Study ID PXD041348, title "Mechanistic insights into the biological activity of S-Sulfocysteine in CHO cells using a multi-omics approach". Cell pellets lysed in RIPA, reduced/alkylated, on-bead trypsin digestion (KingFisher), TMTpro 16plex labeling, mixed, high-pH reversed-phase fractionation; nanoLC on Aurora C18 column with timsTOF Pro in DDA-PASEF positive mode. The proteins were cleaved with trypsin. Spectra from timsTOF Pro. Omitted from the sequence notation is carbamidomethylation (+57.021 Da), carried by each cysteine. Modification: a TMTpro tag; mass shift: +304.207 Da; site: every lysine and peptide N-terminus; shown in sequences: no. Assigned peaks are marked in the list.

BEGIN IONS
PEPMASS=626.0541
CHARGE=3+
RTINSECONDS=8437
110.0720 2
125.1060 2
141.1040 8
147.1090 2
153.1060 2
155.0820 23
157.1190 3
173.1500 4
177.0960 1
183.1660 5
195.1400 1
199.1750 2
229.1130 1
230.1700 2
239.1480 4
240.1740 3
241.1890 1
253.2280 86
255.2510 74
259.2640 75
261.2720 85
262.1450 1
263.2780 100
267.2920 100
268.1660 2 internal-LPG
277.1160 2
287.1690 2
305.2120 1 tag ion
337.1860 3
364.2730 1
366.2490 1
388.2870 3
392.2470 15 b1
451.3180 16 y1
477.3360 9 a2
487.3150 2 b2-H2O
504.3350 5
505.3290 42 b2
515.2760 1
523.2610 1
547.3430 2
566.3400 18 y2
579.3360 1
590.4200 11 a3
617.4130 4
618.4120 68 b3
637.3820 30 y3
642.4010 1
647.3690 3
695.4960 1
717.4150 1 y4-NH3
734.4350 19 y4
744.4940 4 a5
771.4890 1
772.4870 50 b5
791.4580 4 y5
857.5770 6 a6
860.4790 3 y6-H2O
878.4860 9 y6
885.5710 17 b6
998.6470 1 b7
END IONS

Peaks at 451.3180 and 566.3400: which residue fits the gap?
That is a gap of 115.0220, so it matches aspartate (D) (residue mass 115.0269).

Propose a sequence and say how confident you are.
SLLPGLLSGPADK, very high, 99%